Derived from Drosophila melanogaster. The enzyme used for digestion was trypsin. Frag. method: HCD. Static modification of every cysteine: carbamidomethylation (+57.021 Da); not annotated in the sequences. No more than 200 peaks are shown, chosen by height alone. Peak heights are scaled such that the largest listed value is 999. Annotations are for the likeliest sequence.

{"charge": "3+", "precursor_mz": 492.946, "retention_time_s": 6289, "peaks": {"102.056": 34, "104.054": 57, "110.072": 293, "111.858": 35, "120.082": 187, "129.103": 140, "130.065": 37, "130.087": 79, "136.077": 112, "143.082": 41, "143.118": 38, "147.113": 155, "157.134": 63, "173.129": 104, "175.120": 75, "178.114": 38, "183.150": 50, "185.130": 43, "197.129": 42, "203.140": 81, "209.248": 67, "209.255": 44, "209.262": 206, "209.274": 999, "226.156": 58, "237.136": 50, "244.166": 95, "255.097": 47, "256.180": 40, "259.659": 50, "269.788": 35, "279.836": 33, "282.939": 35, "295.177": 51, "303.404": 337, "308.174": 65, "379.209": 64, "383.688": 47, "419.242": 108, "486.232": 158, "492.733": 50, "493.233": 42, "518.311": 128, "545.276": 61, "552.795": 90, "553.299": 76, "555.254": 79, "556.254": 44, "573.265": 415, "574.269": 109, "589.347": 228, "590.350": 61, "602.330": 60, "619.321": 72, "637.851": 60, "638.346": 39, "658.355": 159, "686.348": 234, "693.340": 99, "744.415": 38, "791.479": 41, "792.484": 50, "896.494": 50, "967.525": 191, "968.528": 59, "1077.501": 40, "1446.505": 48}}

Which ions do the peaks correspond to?
203.140 → y2
791.479 → y8
256.180 → b2
486.232 → b4
573.265 → b5
686.348 → b6
896.494 → b8
967.525 → b9
552.795 → b10^2+
602.330 → b11^2+
637.851 → b12^2+
185.130 → y2-H2O
555.254 → b5-H2O
383.688 → b7-NH3^2+
658.355 → a6
308.174 → int. AHV
379.209 → int. AHVA
419.242 → int. PLAH
518.311 → int. PLAHV
589.347 → int. PLAHVA
110.072 → H immonium
553.299 → b10^2+ isotope
556.254 → b5-H2O isotope
574.269 → b5 isotope
590.350 → int. PLAHVA isotope
968.528 → b9 isotope

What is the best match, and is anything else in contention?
{"VRDDSLPLAHVAIA": 0.99}